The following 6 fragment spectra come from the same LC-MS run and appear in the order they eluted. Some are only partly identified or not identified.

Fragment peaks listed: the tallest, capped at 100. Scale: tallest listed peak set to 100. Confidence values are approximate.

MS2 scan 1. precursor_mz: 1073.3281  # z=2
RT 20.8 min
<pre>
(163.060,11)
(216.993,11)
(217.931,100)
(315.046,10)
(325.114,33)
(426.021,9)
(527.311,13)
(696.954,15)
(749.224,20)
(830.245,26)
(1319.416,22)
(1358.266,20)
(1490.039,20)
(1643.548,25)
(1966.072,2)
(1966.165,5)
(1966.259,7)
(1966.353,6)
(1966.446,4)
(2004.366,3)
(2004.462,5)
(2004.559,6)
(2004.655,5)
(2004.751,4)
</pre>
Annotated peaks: nothing assigned
First choice: unidentified
Observed mass: 2144.642 Da

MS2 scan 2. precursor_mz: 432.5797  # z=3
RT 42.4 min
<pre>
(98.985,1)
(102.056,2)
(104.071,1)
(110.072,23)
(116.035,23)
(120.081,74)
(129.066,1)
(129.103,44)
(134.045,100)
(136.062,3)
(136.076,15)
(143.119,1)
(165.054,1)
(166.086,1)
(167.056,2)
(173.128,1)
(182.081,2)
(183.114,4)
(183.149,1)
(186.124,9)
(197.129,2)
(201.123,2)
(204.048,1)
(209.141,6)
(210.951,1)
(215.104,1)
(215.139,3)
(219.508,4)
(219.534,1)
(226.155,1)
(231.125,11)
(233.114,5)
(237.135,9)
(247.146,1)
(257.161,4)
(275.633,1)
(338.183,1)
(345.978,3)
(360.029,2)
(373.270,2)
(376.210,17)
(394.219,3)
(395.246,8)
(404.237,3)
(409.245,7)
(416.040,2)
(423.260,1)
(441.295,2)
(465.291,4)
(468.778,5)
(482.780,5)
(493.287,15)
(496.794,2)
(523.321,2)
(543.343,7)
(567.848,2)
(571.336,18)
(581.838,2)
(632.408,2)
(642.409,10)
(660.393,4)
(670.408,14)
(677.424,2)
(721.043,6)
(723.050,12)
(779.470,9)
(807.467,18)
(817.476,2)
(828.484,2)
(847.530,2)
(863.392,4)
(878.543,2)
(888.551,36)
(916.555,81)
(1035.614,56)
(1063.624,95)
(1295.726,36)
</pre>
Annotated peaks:
  134.045 y1
  1063.624 b10
  916.555 b9
  120.081 imm F
  888.551 a9
  1295.726 prec
  110.072 imm H
  116.035 y1-H2O
  571.336 internal-PRAVF
  376.210 b4-H2O
  493.287 b5
  670.408 internal-PRAVFV
  186.124 internal-GK
  237.135 internal-HV
  409.245 b8 2+
  209.141 internal-HV-CO
  233.114 y2
  465.291 a5
  257.161 b3
  394.219 b4
  197.129 internal-VP
  581.838 b11 2+
  817.476 b8
  129.066 b2
  247.146 b5 2+
  215.104 y2-H2O
First choice: AGKHVPRAVFVD (0.98)
Observed mass: 1294.717 Da
Order not fixed by the main ion series: A1-G2, P6-A8

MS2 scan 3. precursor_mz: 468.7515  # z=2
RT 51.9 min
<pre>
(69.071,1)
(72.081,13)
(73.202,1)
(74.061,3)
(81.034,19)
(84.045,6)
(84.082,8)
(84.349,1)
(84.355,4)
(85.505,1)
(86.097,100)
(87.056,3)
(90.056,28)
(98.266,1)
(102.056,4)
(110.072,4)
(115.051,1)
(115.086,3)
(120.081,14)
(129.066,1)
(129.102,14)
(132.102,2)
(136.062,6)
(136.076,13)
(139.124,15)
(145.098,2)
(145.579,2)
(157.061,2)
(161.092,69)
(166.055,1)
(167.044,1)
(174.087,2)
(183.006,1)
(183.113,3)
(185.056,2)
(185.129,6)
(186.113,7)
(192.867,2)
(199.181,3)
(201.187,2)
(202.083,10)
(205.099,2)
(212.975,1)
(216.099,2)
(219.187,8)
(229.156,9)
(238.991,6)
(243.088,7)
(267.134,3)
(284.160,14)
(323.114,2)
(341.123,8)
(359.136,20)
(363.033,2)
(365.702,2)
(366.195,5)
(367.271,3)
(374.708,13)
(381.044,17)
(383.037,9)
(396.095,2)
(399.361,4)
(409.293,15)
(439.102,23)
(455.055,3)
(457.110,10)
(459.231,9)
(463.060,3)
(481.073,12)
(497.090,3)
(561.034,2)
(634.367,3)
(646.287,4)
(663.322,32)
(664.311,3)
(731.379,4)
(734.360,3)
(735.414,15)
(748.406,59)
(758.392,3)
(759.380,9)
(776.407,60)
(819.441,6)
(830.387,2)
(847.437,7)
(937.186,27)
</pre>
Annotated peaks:
  86.097 imm L/I
  161.092 y2
  776.407 b7
  748.406 a7
  663.322 b6
  90.056 y1
  735.414 y7
  120.081 imm F
  202.083 b2
  759.380 b7-NH3
  459.231 b4
  847.437 b8
  185.129 internal-IA
  758.392 b7-H2O
  74.061 imm T
  87.056 imm N
  634.367 y6
  174.087 a2
  205.099 internal-FG
  185.056 b2-NH3
  216.099 internal-NT
First choice: SNTRFGIAA (0.90)
Observed mass: 935.488 Da
Order not fixed by the main ion series: S1-N2, F5-G6

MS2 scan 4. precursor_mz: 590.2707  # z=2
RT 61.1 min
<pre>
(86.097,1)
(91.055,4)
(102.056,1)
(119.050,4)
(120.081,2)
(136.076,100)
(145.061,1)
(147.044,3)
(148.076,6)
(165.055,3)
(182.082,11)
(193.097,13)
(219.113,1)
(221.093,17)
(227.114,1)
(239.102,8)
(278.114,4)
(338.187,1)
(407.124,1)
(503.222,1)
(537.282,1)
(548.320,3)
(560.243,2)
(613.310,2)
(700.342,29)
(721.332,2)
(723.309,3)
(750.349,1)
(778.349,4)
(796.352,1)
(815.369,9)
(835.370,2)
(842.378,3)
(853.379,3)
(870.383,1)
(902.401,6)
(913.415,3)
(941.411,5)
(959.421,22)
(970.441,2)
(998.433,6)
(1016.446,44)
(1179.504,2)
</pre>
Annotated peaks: nothing assigned
First choice: no reliable match
Observed mass: 1178.527 Da

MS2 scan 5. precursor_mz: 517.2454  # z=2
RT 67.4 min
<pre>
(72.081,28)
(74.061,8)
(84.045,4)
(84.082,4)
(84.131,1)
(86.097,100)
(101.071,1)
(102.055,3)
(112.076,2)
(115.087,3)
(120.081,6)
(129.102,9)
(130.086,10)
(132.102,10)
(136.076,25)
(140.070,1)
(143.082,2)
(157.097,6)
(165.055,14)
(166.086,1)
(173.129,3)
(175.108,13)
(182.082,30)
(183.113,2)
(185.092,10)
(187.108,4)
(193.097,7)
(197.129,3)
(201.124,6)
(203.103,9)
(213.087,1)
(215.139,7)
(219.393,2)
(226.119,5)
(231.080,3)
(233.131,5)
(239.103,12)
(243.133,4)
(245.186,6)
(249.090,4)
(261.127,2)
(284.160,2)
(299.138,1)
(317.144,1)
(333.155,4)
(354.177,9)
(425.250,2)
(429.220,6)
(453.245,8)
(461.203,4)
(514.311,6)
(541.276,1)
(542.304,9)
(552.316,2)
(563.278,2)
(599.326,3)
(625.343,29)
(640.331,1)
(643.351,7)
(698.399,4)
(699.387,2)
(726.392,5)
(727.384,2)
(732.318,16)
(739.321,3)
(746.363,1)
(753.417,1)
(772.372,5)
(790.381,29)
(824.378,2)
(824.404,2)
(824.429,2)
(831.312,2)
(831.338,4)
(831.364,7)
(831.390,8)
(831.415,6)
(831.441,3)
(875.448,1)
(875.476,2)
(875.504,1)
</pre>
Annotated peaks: nothing assigned
First choice: unknown
Observed mass: 1032.476 Da

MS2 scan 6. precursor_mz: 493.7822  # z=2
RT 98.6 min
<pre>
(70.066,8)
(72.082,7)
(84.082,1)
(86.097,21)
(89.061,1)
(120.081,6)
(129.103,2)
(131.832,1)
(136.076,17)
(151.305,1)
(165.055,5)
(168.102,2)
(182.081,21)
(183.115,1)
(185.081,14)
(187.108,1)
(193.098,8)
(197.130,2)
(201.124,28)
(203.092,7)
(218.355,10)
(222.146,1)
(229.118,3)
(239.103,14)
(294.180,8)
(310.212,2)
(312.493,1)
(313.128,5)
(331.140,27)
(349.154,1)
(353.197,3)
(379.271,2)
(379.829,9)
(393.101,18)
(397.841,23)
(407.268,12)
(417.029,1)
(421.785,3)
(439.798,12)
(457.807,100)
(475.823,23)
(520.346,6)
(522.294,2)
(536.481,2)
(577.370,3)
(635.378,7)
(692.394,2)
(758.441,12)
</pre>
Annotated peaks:
  201.124 a2
  182.081 y1
  86.097 imm L/I
  136.076 imm Y
  239.103 y2
  407.268 internal-IPPV
  758.441 y7
  294.180 internal-PPV
  70.066 imm P
  72.082 imm V
  635.378 b6
  577.370 internal-PPVLLG
  229.118 b2
  522.294 b5
  310.212 internal-PVL
First choice: DIPPVLLGY (0.90)
Observed mass: 985.550 Da
Order not fixed by the main ion series: D1-I2, P3-V5

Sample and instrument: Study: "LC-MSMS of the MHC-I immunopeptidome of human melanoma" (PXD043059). The biological material was derived from Homo sapiens. The sample: extract: MHC class I immunoprecipitated peptides. No protease was used to prepare these peptides. Instrument for these spectra: orbitrap.